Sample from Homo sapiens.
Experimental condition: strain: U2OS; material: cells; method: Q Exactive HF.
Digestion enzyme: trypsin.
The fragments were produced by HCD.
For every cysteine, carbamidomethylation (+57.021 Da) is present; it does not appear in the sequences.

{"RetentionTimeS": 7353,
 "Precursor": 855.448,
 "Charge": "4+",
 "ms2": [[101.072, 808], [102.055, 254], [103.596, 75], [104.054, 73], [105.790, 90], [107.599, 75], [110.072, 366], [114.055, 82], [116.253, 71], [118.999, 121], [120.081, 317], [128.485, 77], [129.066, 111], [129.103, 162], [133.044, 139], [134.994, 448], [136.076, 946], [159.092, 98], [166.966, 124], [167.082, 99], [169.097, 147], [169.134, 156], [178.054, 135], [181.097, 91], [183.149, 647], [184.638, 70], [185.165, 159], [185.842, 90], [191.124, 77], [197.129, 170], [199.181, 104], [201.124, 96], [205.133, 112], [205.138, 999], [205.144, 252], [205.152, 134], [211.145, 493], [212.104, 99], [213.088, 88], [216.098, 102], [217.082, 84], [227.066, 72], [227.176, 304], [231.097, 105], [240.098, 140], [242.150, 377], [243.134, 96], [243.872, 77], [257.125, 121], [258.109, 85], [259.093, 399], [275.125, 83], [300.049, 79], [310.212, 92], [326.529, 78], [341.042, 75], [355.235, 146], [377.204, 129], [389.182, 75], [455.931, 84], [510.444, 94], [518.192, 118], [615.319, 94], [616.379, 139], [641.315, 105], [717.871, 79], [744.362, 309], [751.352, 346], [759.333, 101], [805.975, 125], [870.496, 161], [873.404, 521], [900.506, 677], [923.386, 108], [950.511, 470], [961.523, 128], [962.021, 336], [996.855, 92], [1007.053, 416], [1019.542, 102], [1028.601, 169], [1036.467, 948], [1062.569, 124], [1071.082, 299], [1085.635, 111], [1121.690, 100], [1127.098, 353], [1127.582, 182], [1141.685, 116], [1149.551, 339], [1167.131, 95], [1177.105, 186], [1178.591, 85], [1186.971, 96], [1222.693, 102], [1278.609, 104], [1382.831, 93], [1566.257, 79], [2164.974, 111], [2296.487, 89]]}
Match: ILQMEEEYIQQLCEDIIQLKPDVVITEK with an M+1 precursor
Certainty: good
Mods: only the fixed ones | Monoisotopic mass: 3416.7459 Da | Bonds covered: 17 of 27 | Source protein: T-complex protein 1 subunit gamma (CCT3, P49368) | Position in protein: 267-294 | Organism: Homo sapiens | Measured neutral mass: 3417.763 Da (M+1 peak) | Residues the ladder does not order: M4-E5, D15-I16, I17-Q18, P21-I25, T26-K28
Annotation: 101.07 immonium Q; 102.06 immonium E; 104.05 immonium M; 129.10 y1-H2O; 133.04 immonium C(cam); 136.08 immonium Y; 199.18 a2; 227.18 b2; 355.24 b3; 377.20 y3; 518.19 QMEE internal; 615.32 b5; 744.36 b6; 805.98 y14^2; 870.50 y15^2; 873.40 b7; 900.51 y8; 950.51 y16^2; 1007.05 y17^2; 1028.60 y9; 1036.47 b8; 1062.57 y18-NH3^2; 1071.08 y18^2; 1141.69 y10; 1149.55 b9; 1382.83 y12